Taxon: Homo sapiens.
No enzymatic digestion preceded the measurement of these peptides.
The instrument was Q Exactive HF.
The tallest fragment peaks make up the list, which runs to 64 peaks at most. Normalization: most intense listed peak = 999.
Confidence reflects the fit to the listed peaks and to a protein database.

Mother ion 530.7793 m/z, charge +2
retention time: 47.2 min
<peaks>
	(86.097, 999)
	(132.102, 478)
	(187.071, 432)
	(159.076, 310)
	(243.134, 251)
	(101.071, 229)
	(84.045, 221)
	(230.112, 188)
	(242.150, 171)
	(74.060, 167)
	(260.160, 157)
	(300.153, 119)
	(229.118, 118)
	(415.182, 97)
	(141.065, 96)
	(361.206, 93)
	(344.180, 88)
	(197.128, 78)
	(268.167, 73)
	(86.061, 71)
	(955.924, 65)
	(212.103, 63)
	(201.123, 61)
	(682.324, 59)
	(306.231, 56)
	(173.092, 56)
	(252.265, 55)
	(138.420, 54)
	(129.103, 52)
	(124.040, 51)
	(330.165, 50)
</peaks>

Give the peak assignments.
imm L/I 86.097 | y1 132.102 | b2 187.071 | a2 159.076 | y2-NH3 243.134 | imm Q 101.071 | imm E-H2O 84.045 | int TQ 230.112 | y2-H2O 242.150 | imm T 74.060 | y2 260.160 | b3 300.153 | int LD 229.118 | b4 415.182 | y3 361.206 | y3-NH3 344.180 | int TQ-H2O 212.103 | int LD-CO 201.123 | int TA 173.092 | int DLT 330.165

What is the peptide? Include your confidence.
GELDLTATQL 99%

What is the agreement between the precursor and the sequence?
Calc. m/z 530.7797, error -0.7 ppm.

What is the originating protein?
Transcription factor Sp1 (SP1, P08047), residues 91 to 100.

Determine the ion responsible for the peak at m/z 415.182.
The signal at m/z 415.182 corresponds to b4, namely the first 4 residues (GELD), charge 1+.